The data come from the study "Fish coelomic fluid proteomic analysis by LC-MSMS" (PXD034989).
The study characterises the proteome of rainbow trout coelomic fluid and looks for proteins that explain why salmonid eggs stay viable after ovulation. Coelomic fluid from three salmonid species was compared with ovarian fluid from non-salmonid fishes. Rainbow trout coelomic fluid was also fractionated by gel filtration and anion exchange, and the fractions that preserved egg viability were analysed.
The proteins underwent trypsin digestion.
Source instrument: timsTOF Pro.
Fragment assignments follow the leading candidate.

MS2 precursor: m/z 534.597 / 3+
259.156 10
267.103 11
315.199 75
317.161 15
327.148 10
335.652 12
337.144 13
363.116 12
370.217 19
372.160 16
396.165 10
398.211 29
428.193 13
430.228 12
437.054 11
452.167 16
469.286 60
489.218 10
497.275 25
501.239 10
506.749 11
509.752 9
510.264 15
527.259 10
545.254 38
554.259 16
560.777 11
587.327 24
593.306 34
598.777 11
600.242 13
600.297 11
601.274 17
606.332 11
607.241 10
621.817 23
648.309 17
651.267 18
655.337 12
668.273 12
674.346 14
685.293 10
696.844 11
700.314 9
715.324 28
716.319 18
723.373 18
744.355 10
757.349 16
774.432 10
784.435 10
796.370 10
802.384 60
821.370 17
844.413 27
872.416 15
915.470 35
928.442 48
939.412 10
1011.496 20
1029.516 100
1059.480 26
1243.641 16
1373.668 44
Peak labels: 315.199 y3 | 430.228 y4 | 506.749 y9-NH3 2+ | 545.254 y5 | 593.306 y11 2+ | 621.817 y12 2+ | 655.337 y6-H2O | 802.384 y7 | 915.470 y8 | 1011.496 y9-H2O | 1029.516 y9 | 1373.668 y13
Proposed peptides:
1. VEMGGVNLEKDDPAK (99%)
Modifications: none | Chemical formula: C67H112N18O25S | Monoisotopic mass: 1600.7767 Da | Cleavages seen: 9 of 14 | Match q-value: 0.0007